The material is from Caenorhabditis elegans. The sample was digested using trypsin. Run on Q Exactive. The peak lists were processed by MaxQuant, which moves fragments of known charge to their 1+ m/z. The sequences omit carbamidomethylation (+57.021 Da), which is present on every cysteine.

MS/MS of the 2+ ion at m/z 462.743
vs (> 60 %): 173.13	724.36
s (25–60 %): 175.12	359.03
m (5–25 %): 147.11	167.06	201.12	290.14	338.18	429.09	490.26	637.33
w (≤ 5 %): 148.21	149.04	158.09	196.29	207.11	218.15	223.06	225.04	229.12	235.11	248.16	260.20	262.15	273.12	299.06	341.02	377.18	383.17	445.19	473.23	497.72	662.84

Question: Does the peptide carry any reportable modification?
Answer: Modifications to report: none.

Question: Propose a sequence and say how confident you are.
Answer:
- TVSFLSDR: 0.99

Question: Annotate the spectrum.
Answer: 724.36 y6, 173.13 a2, 175.12 y1, 290.14 y2, 201.12 b2, 637.33 y5, 490.26 y4, 377.18 y3, 273.12 y2-NH3, 158.09 y1-NH3, 235.11 int SF, 207.11 int SF-CO, 473.23 y4-NH3